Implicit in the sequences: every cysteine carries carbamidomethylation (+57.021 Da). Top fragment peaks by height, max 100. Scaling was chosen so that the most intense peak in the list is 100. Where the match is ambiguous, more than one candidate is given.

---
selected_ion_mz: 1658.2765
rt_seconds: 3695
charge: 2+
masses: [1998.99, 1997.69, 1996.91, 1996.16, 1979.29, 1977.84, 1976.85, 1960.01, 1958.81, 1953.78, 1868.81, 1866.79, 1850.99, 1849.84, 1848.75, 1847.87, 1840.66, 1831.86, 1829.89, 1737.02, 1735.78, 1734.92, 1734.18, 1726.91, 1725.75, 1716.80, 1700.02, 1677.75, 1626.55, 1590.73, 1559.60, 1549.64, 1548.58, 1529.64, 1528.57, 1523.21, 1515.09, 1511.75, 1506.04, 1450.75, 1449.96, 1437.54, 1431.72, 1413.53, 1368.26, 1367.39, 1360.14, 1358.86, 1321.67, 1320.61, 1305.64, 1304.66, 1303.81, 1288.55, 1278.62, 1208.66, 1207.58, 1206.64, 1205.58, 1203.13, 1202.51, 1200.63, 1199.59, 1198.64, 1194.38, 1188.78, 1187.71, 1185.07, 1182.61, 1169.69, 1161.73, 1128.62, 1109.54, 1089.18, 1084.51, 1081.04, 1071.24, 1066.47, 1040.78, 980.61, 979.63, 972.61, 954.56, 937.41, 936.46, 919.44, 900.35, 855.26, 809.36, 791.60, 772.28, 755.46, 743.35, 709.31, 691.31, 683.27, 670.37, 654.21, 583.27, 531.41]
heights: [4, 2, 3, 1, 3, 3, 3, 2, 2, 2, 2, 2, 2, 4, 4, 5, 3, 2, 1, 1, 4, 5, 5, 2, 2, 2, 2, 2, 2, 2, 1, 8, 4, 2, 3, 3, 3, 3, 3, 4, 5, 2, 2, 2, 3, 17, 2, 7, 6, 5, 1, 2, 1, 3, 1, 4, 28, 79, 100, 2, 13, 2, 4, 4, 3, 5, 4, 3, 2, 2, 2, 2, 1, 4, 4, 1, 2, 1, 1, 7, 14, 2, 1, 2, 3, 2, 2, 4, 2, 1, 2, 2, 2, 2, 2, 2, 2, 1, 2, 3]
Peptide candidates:
#1 CQ(-17.03)PVDCGIPESIENGKVEDPESTLFGSVIR: 85%
Molecular formula: C141H223N37O51S2 | Theoretical neutral mass: 3314.5435 Da | Precursor error: -1.5 ppm | Bonds covered: 10 of 29 | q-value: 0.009 | Source protein: Complement C1s subcomponent (C1S, P09871) | Taxon: Homo sapiens | Residues the ladder does not order: C1-D5, C6-I8, P9-E10, S11-I12, N14-K16, V17-E18, P20-E21, S22-F25, G26-R30
Ion assignments: y5 531.41; y9 979.63; y11 +PE 1205.58; y12 +D 1320.61; y14 +VE 1548.58; y17 +NGK 1847.87; y18 +E 1976.85; y20++ +SI 1089.18; y22++ +PE 1202.51; y25++ +CGI 1367.39; b5 583.27; y11-H2O 1187.71; y16-NH3 1716.80; b12-H2O 1321.67; y9 13C 980.61; y11 13C 1206.64

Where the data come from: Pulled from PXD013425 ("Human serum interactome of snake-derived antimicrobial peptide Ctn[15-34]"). The sample originates from Homo sapiens. The peptides come from proteins digested with trypsin. The spectra come from LTQ Orbitrap Velos, and fragmentation was by CID. Low-resolution MS/MS; allow 0.5 m/z on fragment masses.